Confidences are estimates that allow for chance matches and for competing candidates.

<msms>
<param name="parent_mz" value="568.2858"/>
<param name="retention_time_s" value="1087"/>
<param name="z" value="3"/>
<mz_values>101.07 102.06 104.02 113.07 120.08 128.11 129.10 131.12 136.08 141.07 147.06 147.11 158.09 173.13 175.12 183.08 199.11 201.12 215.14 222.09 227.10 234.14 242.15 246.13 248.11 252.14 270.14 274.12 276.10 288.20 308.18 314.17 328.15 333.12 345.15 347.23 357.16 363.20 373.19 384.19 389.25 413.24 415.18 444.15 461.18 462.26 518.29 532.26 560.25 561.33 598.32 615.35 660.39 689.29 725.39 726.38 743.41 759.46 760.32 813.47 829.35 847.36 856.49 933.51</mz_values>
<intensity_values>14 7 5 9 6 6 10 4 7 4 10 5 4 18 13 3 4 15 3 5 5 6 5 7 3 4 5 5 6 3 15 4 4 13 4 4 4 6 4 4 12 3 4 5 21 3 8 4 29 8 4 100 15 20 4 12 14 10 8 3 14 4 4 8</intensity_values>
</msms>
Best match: (+57.02)-M(+15.99)QQVEASLQPETLR - medium
Peak assignments: immonium Q = 101.07; immonium E = 102.06; y1-NH3 = 158.09; internal-SL-CO = 173.13; y1 = 175.12; internal-PE-CO = 199.11; internal-SL = 201.12; internal-TL = 215.14; internal-PE = 227.10; internal-LQ = 242.15; y2 = 288.20; y5^2 = 308.18; internal-PET = 328.15; b2 = 333.12; y6-H2O^2 = 363.20; y3 = 389.25; b3-NH3 = 444.15; b3 = 461.18; y4 = 518.29; a4 = 532.26; b4 = 560.25; y5-NH3 = 598.32; y5 = 615.35; b5 = 689.29; y6-H2O = 725.39; y6-NH3 = 726.38; y6 = 743.41; b6 = 760.32; b7-H2O = 829.35; b7 = 847.36; y7 = 856.49

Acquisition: Sample conditions: organism: Mus musculus infected with Toxoplasma gondii; material: serum; treatment: infection with T. gondii RH tachyzoites; time: 60 h post-infection; extract: immunoprecipitation with anti-ESA mouse serum, SDS-PAGE. The protein sample was treated with trypsin for digestion. Mass spectrometer: Q Exactive HF.